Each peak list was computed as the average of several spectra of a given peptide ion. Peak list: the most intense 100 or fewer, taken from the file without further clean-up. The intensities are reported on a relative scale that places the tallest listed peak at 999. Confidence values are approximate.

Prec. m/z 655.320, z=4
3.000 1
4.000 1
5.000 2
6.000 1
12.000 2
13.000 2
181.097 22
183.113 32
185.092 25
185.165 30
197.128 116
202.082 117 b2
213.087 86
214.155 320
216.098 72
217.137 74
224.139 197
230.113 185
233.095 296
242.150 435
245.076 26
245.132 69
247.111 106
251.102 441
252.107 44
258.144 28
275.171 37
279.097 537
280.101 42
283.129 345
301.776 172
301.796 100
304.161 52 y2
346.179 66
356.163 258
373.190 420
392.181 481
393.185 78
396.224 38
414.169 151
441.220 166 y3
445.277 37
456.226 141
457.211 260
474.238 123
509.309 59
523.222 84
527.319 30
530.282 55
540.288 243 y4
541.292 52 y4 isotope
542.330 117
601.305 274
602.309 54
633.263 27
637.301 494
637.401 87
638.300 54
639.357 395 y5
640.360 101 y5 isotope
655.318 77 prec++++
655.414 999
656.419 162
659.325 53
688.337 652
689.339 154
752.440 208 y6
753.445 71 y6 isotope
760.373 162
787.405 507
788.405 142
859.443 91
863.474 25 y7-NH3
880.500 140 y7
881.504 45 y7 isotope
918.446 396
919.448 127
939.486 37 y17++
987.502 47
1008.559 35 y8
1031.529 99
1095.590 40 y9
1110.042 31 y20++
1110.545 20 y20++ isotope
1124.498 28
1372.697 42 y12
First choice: NSPTPDEPGHTLGGYSQQIVVHER, probability 0.90
Mods: none; Theoretical neutral mass: 2617.2521 Da; Share of listed intensity explained: 15%; Bond coverage: 12 of 23; From protein: Aldehyde reductase YahK (yahK, P75691); Residues: 115-138; Species: Escherichia coli; Residues the ladder does not order: N1-S2, P3-T4, P5-E7, P8-L12, G13-Y15, E23-R24

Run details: Sample origin: Escherichia coli. The fragmentation method was HCD.